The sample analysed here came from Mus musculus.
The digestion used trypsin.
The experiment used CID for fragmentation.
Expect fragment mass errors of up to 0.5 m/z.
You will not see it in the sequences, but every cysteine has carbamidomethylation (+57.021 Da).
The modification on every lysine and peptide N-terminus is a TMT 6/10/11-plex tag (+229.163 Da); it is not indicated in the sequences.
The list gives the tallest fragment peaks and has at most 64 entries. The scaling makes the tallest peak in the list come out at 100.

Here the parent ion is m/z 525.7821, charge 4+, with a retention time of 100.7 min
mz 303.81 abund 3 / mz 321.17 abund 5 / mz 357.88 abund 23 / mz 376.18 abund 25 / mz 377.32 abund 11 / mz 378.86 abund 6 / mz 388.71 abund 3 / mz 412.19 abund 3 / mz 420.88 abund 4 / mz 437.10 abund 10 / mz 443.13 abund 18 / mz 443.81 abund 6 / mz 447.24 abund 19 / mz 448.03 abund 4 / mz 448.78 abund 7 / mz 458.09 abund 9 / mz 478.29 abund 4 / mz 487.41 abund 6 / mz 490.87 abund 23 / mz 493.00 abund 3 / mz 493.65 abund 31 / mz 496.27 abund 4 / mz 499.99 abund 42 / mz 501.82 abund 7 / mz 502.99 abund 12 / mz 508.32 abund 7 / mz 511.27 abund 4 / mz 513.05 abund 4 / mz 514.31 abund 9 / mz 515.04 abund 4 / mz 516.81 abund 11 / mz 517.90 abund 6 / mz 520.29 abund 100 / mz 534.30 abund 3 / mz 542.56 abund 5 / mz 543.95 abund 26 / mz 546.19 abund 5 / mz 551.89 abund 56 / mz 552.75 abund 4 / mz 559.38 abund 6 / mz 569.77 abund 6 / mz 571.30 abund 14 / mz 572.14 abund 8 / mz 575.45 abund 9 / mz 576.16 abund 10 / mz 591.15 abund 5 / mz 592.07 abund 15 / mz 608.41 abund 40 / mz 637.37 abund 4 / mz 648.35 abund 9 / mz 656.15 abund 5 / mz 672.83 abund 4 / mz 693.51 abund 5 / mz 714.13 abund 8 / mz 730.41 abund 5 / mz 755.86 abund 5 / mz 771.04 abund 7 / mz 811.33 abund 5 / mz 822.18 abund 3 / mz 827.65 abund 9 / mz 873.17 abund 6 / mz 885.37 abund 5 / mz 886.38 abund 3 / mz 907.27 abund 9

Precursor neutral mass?
2099.099 Da; that is (m/z − 1.00728) times 4.

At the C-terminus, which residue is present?
Lysine, symbol K.

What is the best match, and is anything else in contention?
APDQDEIDCLPGLAK
Match confidence: confident

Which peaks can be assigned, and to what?
376.18 is y1, 447.24 is y2, 357.88 is y5^2, 551.89 is y8^2, 608.41 is y9^2, 672.83 is y10^2, 730.41 is y11^2, 885.37 is b6, 499.99 is b7^2, 490.87 is b7-H2O^2, 827.65 is y6 or b13^2